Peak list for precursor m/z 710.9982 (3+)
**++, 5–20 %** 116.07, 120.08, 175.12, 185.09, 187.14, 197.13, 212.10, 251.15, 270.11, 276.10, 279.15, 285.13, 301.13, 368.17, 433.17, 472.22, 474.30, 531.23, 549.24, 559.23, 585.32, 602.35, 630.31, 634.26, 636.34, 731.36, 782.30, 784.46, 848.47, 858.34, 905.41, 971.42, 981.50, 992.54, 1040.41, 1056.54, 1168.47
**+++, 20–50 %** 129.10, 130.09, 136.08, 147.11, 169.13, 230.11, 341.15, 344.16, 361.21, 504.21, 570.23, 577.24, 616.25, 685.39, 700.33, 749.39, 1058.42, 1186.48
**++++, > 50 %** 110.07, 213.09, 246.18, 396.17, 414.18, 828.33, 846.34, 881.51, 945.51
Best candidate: EFHYGPDPDQPVM(ox)QLDVK, 99%
Calculated monoisotopic mass: 2129.9728 Da
Mass error: -0.0 ppm
Cleavages seen: 11 of 17
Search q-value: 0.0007
Measured neutral mass: 2129.973 Da
Order not fixed by the main ion series: E1-H3, P6-D7, P8-D9, P11-V12, Q14-L15
Explained peaks: y8 at 945.51; internal PD at 213.09; b3 at 414.18; H immonium at 110.07; b7 at 846.34; y8-64 at 881.51; y2 at 246.18; b7-18 at 828.33; b3-18 at 396.17; internal PDQ at 341.15; y1 at 147.11; y6 at 749.39; internal PV-28 at 169.13; y1-18 at 129.10; b5-18 at 616.25; internal PVM(ox)QLD at 700.33; y6-64 at 685.39; b4 at 577.24; y1-17 at 130.09; b9 at 1058.42; internal M(ox)QLD at 504.21; internal PVM(ox) at 344.16; Y immonium at 136.08; y3 at 361.21; b10 at 1186.48; b4-18 at 559.23; internal PV at 197.13; internal HY at 301.13; y7-64 at 784.46; b5 at 634.26; internal PD-28 at 185.09; internal M(ox)Q at 276.10; internal YGPD at 433.17; F immonium at 120.08; y5-17 at 585.32; y5 at 602.35; internal QPVM(ox) at 472.22; a4 at 549.24; b9-18 at 1040.41; y9-17 at 1056.54; internal GPD at 270.11; b10-18 at 1168.47; internal FH at 285.13

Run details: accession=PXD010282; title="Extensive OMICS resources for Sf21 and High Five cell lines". Species listed for the study: Spodoptera frugiperda and Trichoplusia ni. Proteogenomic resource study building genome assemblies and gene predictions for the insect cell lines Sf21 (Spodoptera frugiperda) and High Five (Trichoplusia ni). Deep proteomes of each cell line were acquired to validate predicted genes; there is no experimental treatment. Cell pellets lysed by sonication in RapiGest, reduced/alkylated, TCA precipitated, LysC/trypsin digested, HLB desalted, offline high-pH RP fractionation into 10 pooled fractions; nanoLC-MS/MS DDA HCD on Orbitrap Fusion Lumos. Experimental condition: strain: Sf21; material: cells; extract: tryptic peptides, high pH reversed-phase prefractionated; method: MaxQuant Andromeda peak list, HCD FTMS. The protein sample was treated with trypsin for digestion. The peak lists were processed by MaxQuant, which moves fragments of known charge to their 1+ m/z.